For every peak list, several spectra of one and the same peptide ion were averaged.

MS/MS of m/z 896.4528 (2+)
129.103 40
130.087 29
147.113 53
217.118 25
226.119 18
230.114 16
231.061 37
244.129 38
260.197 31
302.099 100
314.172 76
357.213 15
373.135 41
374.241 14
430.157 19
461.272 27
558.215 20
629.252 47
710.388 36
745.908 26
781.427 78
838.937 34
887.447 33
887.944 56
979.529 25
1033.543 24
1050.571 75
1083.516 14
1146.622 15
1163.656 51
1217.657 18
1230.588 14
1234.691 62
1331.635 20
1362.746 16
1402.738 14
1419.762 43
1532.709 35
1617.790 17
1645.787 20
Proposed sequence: DDAAGQAIANRFTSNIK (0.99)
Chemical formula: C75H122N24O27
Matched intensity: 87%
Backbone bonds with an ion: 15 of 16
Protein: Flagellin (fliC, P04949)
Position in protein: 43-59
Order not fixed by the main ion series: N10-R11
Interpreted peaks:
129.103,y1-H2O
130.087,y1-NH3
147.113,y1
231.061,b2
260.197,y2
302.099,b3
357.213,y3-NH3
373.135,b4
374.241,y3
430.157,b5
461.272,y4
558.215,b6
629.252,b7
710.388,y13^2
745.908,y14^2
781.427,y15^2
838.937,y16^2
887.447,parent-H2O^2
887.944,parent-NH3^2
979.529,y8
1033.543,y9-NH3
1050.571,y9
1083.516,b11
1146.622,y10-NH3
1163.656,y10
1217.657,y11-NH3
1230.588,b12
1234.691,y11
1331.635,b13
1362.746,y12
1402.738,y13-NH3
1419.762,y13
1532.709,b15
1617.790,a16
1645.787,b16

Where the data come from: Sample species: Escherichia coli. Fragmentation mode: HCD.